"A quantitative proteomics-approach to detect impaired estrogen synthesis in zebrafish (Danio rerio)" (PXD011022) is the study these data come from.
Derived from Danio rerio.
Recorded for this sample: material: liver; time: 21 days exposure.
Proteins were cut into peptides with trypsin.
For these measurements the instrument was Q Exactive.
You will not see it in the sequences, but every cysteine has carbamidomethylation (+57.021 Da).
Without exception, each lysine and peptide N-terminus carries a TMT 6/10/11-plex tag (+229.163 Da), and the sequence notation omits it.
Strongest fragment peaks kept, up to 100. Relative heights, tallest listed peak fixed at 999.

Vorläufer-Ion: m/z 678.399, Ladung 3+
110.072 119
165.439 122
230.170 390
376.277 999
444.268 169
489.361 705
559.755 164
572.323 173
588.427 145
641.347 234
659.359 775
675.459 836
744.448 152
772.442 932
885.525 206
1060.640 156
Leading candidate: VDQSILTGESVSVIK
Confidence: about even, 60%
Other contenders: VDQSILTGESVSVLK (about even, 40%)
The I/L forms fit the peaks equally well.
Fragment assignments for the leading candidate: 376.28 is y1; 772.44 is b5; 675.46 is y4; 659.36 is b4; 489.36 is y2; 230.17 is tag ion; 641.35 is b4-H2O; 885.53 is b6; 572.32 is b3; 444.27 is b2; 744.45 is a5; 588.43 is y3